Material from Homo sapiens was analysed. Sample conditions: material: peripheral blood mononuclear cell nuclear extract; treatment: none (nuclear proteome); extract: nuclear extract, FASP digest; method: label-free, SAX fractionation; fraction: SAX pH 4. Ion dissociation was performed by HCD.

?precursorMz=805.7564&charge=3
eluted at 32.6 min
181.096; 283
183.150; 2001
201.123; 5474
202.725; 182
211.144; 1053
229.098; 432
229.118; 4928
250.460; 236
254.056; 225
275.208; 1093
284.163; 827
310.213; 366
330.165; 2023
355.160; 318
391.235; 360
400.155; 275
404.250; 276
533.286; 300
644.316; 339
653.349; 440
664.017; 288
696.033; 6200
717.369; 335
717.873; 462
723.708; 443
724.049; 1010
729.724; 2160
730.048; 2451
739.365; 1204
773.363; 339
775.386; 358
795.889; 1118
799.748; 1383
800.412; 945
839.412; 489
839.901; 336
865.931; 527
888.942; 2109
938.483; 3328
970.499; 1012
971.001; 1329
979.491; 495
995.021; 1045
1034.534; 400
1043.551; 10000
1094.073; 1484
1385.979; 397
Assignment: DLTPIVVEDKEEKKEEEEKK
Chance of being right: 99%
Species: Homo sapiens; Precursor neutral mass: 2414.247 Da; Order taken from the database: D1-L2, E8-E17
Labelled peaks: y17++ 1043.551, y17+++ 696.033, a2 201.123, b2 229.118, y15++ 938.483, y14++ 888.942, b3 330.165, int. PI-CO 183.150, y18++ 1094.073, parent-H2O+++ 799.748, y2 275.208, int. PI 211.144, y16++ 995.021, y13++ 839.412, int. PIVVED 653.349, y17-H2O++ 1034.534, int. PIV 310.213, y6-H2O 773.363, y3 404.250